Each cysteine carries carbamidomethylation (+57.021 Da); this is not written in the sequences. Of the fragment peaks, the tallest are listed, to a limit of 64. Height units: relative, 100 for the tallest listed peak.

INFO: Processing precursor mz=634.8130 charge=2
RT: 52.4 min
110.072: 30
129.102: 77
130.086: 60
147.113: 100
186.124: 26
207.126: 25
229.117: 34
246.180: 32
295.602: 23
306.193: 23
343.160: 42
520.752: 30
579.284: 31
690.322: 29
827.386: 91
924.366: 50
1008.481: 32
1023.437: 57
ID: LDNVHDDDVVK
Certainty: 0.99
Modified residues: none; Molecular formula: C53H85N15O21; Matched intensity: 84%; Bonds covered: 7 of 10; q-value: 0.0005; Source protein: Ribulose bisphosphate carboxylase/oxygenase activase, chloroplastic (LOC112290569, A9RES5); Location: 321-331; Organism: Physcomitrium patens; Neutral mass: 1267.611 Da; Order taken from the database: L1-D2
Assigned peaks:
110.072: 30 imm(H)
129.102: 77 y1-H2O
130.086: 60 y1-NH3
147.113: 100 y1
186.124: 26 unassigned
207.126: 25 unassigned
229.117: 34 b2
246.180: 32 y2
295.602: 23 unassigned
306.193: 23 unassigned
343.160: 42 b3
520.752: 30 y9^2
579.284: 31 b5
690.322: 29 y6
827.386: 91 y7
924.366: 50 b8
1008.481: 32 unassigned
1023.437: 57 b9

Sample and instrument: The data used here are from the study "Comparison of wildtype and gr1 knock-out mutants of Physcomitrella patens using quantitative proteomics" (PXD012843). Sample: Physcomitrium patens. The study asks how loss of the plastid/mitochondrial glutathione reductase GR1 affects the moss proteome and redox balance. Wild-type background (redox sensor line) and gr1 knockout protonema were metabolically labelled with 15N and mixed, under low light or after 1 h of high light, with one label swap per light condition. Sample conditions: material: protonema; treatment: high light; time: 1 h; mixed genotypes: wild type background (plastid roGFP2 sensor line) and gr1 knockout. Digested with trypsin. Note that the data were acquired on Q Exactive with HCD fragmentation.